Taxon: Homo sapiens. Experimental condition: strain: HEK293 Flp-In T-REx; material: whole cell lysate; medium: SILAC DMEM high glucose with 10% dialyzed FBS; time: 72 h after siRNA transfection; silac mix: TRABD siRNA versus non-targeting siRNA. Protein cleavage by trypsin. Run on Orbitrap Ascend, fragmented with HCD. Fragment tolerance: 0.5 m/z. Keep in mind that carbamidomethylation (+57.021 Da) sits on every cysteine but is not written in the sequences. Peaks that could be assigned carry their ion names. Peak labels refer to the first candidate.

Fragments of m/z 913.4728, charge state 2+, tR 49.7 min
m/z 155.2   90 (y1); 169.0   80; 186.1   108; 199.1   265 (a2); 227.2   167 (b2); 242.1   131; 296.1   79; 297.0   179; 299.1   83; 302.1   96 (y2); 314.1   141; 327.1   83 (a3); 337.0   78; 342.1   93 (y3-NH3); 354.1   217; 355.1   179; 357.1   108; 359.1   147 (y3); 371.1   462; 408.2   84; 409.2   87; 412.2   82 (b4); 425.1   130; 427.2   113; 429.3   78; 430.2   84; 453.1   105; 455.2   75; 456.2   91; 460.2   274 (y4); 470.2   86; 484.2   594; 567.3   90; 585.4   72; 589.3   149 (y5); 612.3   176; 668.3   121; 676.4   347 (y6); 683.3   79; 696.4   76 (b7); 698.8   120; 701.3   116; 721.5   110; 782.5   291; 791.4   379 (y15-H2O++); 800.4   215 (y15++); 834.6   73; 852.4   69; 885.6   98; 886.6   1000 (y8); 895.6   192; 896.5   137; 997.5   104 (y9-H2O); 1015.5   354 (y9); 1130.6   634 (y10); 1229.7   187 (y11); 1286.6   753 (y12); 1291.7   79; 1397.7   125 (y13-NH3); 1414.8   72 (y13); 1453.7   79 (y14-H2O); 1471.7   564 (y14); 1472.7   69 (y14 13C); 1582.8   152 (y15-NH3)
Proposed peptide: IIQGQGVDEPLSETGFK[Label:13C(6)15N(2)] [99%]
Modifications: a heavy SILAC label on K17; Molecular formula: C74[13C]6H128N18[15N]2O28; Explained intensity: 56%; Cleavages seen: 14 of 16; From protein: Fructose-2,6-bisphosphatase TIGAR (TIGAR, Q9NQ88); Protein positions: 21-37; Species: Homo sapiens